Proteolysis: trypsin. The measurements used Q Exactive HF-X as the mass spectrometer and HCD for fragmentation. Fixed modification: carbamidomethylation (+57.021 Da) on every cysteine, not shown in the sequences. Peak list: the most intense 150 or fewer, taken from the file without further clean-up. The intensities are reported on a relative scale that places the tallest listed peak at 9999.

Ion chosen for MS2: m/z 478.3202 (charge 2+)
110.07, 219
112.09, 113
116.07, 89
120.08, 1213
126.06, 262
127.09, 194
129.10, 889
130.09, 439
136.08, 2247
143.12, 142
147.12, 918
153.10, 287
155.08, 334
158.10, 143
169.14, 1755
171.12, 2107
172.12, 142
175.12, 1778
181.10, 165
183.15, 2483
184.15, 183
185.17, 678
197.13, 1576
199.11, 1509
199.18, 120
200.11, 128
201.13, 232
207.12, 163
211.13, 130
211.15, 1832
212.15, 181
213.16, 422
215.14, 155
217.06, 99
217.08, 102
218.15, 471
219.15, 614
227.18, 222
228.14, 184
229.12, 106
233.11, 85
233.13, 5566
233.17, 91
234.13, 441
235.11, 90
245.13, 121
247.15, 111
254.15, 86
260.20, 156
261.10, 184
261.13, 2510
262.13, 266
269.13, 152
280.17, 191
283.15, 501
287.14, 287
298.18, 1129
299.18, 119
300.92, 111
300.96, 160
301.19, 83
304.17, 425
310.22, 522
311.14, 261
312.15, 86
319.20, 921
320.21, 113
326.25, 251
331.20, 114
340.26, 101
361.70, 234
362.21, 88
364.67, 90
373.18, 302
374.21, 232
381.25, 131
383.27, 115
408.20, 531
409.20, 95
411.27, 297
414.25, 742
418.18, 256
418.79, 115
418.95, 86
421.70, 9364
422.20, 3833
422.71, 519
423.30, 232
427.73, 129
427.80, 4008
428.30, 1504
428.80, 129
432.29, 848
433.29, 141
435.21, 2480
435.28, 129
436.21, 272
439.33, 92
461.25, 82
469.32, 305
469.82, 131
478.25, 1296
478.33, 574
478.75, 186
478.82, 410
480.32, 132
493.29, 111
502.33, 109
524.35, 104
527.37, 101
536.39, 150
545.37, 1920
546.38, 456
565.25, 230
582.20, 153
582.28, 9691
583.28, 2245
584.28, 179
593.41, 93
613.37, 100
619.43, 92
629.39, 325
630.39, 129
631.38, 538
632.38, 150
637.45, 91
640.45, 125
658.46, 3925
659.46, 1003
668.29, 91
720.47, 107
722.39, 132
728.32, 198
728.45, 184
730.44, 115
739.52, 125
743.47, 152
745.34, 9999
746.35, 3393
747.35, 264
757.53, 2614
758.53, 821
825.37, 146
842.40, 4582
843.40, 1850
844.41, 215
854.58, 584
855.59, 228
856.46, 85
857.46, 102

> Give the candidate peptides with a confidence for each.
1. TPVILLTAK - 0.99

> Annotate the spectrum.
y1-H2O 129.10
y1-NH3 130.09
y1 147.12
a2 171.12
a2 iso1 172.12
b2-H2O 181.10
b2 199.11
b2 iso1 200.11
y2-NH3 201.13
y2 218.15
b3-H2O 280.17
b3 298.18
b3 iso1 299.18
y3-H2O 301.19
PVI internal 310.22
y3 319.20
y3 iso1 320.21
VIL internal 326.25
ILL internal 340.26
a4 383.27
b4 411.27
y8-H2O^2 418.79
PVIL internal 423.30
y8^2 427.80
y8^2 iso1 428.30
y8^2 iso2 428.80
y4 432.29
y4 iso1 433.29
VILL internal 439.33
precursor-H2O^2 469.32
precursor-H2O^2 iso1 469.82
b5 524.35
y5-H2O 527.37
PVILL internal 536.39
y5 545.37
y5 iso1 546.38
b6-H2O 619.43
y6-H2O 640.45
y6 658.46
y6 iso1 659.46
b7-H2O 720.47
y7-H2O 739.52
y7 757.53
y7 iso1 758.53
y8 854.58
Apparently also in the isolation window: LPYFMER, 2+, precursor 478.25. Ions: y1 175.12, b2 211.15, y2 304.17, b3 374.21, y3 435.21, y4 582.28, y5 745.34, y6 842.40